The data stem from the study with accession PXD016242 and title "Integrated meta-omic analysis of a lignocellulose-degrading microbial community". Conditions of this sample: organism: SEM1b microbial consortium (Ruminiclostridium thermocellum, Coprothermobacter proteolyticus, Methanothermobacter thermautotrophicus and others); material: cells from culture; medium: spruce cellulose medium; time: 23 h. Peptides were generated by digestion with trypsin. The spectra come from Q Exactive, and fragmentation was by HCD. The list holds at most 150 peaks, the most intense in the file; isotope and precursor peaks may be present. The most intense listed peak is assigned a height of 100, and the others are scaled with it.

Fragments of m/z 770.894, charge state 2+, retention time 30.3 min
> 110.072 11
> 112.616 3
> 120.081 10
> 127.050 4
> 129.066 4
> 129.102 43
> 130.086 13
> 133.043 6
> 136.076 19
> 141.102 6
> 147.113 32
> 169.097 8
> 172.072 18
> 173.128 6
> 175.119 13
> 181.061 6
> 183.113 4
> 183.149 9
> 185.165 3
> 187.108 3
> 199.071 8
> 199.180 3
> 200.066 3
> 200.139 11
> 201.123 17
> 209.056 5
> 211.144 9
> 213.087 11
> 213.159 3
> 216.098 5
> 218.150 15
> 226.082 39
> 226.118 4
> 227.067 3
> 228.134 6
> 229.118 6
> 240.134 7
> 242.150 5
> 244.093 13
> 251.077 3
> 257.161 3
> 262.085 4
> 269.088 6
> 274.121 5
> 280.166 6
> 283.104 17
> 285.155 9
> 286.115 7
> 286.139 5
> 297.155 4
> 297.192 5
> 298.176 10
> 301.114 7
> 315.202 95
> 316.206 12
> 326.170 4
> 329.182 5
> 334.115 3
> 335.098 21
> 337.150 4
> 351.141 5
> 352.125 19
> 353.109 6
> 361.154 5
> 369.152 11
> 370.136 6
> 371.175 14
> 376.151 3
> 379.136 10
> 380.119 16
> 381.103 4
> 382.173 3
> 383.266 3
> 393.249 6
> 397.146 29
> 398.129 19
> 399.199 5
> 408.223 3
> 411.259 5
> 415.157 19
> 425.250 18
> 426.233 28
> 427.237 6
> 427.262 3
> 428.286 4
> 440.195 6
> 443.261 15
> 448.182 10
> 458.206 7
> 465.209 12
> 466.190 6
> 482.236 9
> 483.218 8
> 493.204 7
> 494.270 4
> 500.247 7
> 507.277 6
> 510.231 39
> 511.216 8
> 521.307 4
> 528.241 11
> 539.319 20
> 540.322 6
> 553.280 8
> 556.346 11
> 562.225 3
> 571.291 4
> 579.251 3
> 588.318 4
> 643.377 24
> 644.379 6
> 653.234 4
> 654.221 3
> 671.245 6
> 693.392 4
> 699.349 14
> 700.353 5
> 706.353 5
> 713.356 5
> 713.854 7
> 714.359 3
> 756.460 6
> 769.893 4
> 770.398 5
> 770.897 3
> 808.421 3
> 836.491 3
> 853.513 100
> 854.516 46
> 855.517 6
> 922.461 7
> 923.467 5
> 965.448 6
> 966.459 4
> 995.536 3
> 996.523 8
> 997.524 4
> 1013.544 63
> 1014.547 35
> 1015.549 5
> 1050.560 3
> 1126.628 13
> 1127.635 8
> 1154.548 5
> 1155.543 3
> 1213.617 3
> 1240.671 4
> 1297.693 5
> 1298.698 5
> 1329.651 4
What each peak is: 147.113 is y1 | 218.150 is y2 | 315.202 is y3 | 443.261 is y4 | 556.346 is y5 | 643.377 is y6 | 756.460 is y7 | 853.513 is y8 | 427.262 is y8²⁺ | 1013.544 is y9 | 507.277 is y9²⁺ | 1126.628 is y10 | 1240.671 is y11 | 1297.693 is y12 | 244.093 is b2 | 301.114 is b3 | 415.157 is b4 | 528.241 is b5 | 129.102 is y1-H2O | 130.086 is y1-NH3 | 200.139 is y2-H2O | 201.123 is y2-NH3 | 297.192 is y3-H2O | 298.176 is y3-NH3 | 425.250 is y4-H2O | 426.233 is y4-NH3 | 539.319 is y5-NH3 | 836.491 is y8-NH3 | 995.536 is y9-H2O | 996.523 is y9-NH3 | 226.082 is b2-H2O | 227.067 is b2-NH3 | 283.104 is b3-H2O | 397.146 is b4-H2O | 398.129 is b4-NH3 | 510.231 is b5-H2O | 511.216 is b5-NH3 | 671.245 is b6-NH3 | 216.098 is a2 | 500.247 is a5 | 770.897 is precursor²⁺ | 141.102 is internal-PA-CO | 169.097 is internal-PA | 172.072 is internal-NG | 183.149 is internal-PL-CO | 211.144 is internal-PL | 226.118 is internal-QP | 228.134 is internal-NI | 242.150 is internal-IQ | 274.121 is internal-IC[Carbamidomethyl] | 285.155 is internal-GNI | 286.115 is internal-NGN | 297.155 is internal-QPA | 329.182 is internal-SIQ | 371.175 is internal-IC[Carbamidomethyl]P | 399.199 is internal-NGNI | 411.259 is internal-PLSI | 458.206 is internal-C[Carbamidomethyl]PLS | 133.043 is immonium C(cam) | 316.206 is y3 M+1 | 427.237 is y4-NH3 M+1 | 540.322 is y5-NH3 M+1 | 644.379 is y6 M+1 | 854.516 is y8 M+1 | 855.517 is y8 M+2 | 997.524 is y9-NH3 M+1 | 1014.547 is y9 M+1 | 1015.549 is y9 M+2 | 1127.635 is y10 M+1 | 1298.698 is y12 M+1
Suggested sequence: ENGNIC[Carbamidomethyl]PLSIQPAK
ID confidence: firm, 99%
PTMs: carbamidomethylation on C6
Bond coverage: 12 of 13
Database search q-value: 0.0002
Source protein: 3-phosphoshikimate 1-carboxyvinyltransferase (aroA, A3DGD9)
Position in protein: 139-152
Protein's organism: Acetivibrio thermocellus
Residues whose order the peaks leave open: E1-N2